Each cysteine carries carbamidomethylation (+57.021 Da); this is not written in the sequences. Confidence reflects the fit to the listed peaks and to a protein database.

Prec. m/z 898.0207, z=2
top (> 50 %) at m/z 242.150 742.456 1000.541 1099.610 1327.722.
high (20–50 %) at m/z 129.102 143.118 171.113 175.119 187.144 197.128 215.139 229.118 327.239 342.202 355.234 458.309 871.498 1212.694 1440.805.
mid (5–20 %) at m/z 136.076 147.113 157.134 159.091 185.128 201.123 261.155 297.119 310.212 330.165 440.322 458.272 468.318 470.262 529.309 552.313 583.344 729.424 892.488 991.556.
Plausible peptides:
  GLALLDLVEEGNLGLIR, 99%
Chemical formula: C80H139N21O25 | Monoisotopic mass: 1794.0251 Da | Source protein: RNA polymerase sigma factor RpoS (rpoS, B6EKL0) | Residues: 101-117 | Species: Aliivibrio salmonicida | Stretches of unproven order: G1-L2, G11-L13, G14-I16
Labelled peaks:
ion	m/z
y1	175.119
y4	458.309
y7	742.456
y8	871.498
y9	1000.541
y10	1099.610
y11	1212.694
y12	1327.722
y13	1440.805
b2	171.113
b3	242.150
b4	355.234
b5	468.318
b6	583.344
a2	143.118
a4	327.239
a5	440.322
int. LA-CO	157.134
int. LA	185.128
int. LD-CO	201.123
int. LD	229.118
int. LLD	342.202

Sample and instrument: This sample is of Aliivibrio salmonicida LFI1238 origin. The study tests whether the fish pathogen Aliivibrio salmonicida LFI1238 can degrade and use chitin despite gene decay in its chitinolytic pathway. Proteomics was done on cultures grown on beta-chitin as the sole carbon source, split into supernatant, cell pellet and substrate-bound fractions, to detect the chitinase and lytic polysaccharide monooxygenases. Experimental condition: strain: LFI1238; medium: minimal medium with 1% beta-chitin as sole carbon source; time: mid-exponential phase. The digesting enzyme was trypsin. Spectra from Q Exactive, fragmentation method HCD.